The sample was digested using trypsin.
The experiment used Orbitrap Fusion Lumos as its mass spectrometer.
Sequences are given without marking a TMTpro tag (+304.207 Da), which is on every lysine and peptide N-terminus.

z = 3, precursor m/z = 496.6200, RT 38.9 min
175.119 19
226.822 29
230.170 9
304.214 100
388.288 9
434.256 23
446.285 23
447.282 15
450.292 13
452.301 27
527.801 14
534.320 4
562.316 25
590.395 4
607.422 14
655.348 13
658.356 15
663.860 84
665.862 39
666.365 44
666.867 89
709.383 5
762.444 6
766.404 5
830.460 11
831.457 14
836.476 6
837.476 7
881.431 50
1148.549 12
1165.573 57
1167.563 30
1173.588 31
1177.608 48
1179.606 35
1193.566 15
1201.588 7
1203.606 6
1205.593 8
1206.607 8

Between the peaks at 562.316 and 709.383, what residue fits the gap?
The residue matching the gap of 147.067 is phenylalanine (F), residue mass 147.068.

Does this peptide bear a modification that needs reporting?
No, none.

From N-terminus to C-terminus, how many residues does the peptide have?
Its length is 7 residues.

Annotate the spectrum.
mz,ion
175.119,y1 +R
607.422,y2 +K
304.214,y2^2
527.801,y6^2
434.256,b1 +E
562.316,b2 +Q
709.383,b3 +F
766.404,b4 +G
881.431,b5 +D
590.395,y2-NH3
762.444,y4-NH3
534.320,a2

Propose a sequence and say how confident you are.
EQFGDKR (confidence 0.99)

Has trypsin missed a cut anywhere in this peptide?
Missed after K6; count 1.

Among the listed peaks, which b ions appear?
b1, b2, b3, b4 and b5.

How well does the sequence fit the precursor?
That is an error of -0.5 ppm, since the calculated m/z is 496.6203.

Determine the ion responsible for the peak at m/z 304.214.
At m/z 304.214 the ion is y2^2, which denotes the last 2 residues (KR), charge 2+.